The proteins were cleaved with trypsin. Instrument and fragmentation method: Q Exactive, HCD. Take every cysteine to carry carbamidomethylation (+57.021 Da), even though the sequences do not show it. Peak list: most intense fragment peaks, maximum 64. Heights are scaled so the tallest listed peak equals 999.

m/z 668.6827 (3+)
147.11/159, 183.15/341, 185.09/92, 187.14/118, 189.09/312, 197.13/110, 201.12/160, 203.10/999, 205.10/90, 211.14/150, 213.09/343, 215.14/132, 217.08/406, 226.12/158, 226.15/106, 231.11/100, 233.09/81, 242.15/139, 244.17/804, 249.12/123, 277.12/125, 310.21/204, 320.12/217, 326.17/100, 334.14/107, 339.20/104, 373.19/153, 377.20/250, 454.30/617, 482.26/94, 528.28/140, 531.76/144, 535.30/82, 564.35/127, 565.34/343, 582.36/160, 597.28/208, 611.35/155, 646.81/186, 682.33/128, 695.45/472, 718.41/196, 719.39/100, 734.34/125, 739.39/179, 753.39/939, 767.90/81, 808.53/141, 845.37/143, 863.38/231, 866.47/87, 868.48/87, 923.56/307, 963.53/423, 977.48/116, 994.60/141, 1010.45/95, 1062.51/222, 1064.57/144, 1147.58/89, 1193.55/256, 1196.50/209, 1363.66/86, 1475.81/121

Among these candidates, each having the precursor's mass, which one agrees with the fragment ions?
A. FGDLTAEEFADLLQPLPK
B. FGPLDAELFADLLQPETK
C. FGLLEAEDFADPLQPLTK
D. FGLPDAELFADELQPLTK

A

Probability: 99%
Identified fragments: 147.11 (y1), 205.10 (b2), 226.15 (y2-H2O), 244.17 (y2), 320.12 (b3), 334.14 (int. FAD), 339.20 (int. LQP), 454.30 (y4), 565.34 (y5-NH3), 582.36 (y5), 695.45 (y6), 734.34 (b7), 808.53 (y7), 845.37 (b8-H2O), 863.38 (b8), 923.56 (y8), 994.60 (y9), 1010.45 (b9), 1196.50 (b11)
Likely interfering peptide: SELGGKFEDVMVALMTPLPQFYAK, 4+, precursor 668.59. Ions: 217.08 (b2), 753.39 (y6), 866.47 (y7), 963.53 (y8), 1062.51 (b10), 1193.55 (b11), 1363.66 (b13)